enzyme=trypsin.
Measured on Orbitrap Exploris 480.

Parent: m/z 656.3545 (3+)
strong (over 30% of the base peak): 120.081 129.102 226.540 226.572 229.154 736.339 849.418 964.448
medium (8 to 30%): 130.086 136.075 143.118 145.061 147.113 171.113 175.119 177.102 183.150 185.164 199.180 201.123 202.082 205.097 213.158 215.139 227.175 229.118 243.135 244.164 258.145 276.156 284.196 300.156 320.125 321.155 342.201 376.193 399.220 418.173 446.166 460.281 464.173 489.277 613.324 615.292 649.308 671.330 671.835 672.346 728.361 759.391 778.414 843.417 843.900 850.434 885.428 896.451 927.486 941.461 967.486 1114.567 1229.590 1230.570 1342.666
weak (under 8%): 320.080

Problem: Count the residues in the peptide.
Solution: Peptide length = 18 residues.

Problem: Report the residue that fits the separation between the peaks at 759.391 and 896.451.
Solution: Difference 137.060, in line with histidine (H) (residue mass 137.059).

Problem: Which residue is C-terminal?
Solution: That is lysine (K).

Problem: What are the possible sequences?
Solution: LGIEVIIDFAHSPDALEK
Est. probability: 99%

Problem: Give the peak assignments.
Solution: immonium F 120.081, y1-H2O 129.102, y1-NH3 130.086, a2 143.118, y1 147.113, b2 171.113, y2-H2O 258.145, y2 276.156, b3 284.196, internal GIE 300.156, internal IEV 342.201, y4 460.281, y11²⁺ 615.292, y12²⁺ 671.835, y7 759.391, y8 896.451, y17²⁺ 927.486, y9 967.486, y10 1114.567, y11 1229.590, y12 1342.666